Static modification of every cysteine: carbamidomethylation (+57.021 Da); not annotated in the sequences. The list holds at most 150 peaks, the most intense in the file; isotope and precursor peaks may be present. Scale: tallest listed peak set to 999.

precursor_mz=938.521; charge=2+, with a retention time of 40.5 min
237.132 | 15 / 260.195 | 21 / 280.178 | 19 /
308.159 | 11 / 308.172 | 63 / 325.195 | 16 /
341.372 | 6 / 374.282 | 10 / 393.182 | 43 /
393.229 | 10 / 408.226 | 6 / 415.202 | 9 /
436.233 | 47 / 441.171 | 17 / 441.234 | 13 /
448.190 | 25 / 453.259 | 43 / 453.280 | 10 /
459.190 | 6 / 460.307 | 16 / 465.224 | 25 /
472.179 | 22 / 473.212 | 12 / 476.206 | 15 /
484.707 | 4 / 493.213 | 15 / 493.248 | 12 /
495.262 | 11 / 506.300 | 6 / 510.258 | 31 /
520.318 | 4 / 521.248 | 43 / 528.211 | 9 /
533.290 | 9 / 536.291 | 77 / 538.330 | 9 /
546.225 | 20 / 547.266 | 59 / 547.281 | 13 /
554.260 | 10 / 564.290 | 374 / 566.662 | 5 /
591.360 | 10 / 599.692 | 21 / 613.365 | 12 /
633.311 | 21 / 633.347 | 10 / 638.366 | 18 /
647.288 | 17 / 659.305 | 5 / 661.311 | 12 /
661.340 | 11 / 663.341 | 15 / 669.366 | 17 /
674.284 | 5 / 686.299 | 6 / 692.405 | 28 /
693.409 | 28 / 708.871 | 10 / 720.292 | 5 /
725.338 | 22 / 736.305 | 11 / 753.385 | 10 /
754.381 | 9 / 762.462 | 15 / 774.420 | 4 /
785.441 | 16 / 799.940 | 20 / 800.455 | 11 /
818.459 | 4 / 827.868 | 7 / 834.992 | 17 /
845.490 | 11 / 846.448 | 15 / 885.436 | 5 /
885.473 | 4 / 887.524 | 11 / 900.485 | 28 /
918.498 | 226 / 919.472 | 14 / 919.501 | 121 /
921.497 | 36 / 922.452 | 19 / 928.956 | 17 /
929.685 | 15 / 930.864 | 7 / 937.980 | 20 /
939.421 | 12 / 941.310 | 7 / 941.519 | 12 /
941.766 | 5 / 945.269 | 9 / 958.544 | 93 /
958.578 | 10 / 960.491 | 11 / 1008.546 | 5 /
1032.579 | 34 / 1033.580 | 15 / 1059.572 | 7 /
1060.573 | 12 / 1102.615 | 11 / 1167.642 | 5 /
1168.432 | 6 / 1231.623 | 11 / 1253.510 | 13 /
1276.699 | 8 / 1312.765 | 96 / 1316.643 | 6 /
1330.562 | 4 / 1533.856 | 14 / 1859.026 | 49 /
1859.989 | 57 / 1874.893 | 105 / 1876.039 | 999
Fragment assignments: y2 (260.195) | y4 (460.307) | y5 (591.360) | y6 (692.405) | y8 (918.498) | y10 (1102.615) | y12 (1312.765) | b3 (308.172) | b4 (436.233) | b5 (564.290) | b6 (661.340) | b7 (774.420) | b9 (958.544) | b13^2 (708.871) | y8-18 (900.485) | b5-17 (547.266) | b9-17 (941.519) | a3 (280.178) | a5 (536.291) | a6 (633.347) | parent (1876.039) | internal IPET (441.234) | internal PETM (459.190) | internal PETMS (546.225) | internal PETMSL (659.305) | y8 isotope (919.501)
Suggested sequence: AHVQQPLAIPETMSLLK
ID confidence: 0.99
Modified residues: none | Chemical formula: C84H142N22O24S | Bond coverage: 10 of 16 | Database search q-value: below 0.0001 | Protein's organism: Caulobacter vibrioides | Precursor neutral mass: 1875.027 Da | Residues the ladder does not order: A1-V3, A8-I9, P10-E11, S14-L15, L16-K17

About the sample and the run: Source organism: Caulobacter vibrioides NA1000. Sample conditions: strain: NA1000; material: whole cells. Digestion enzyme: trypsin. The measurements were made on timsTOF Pro.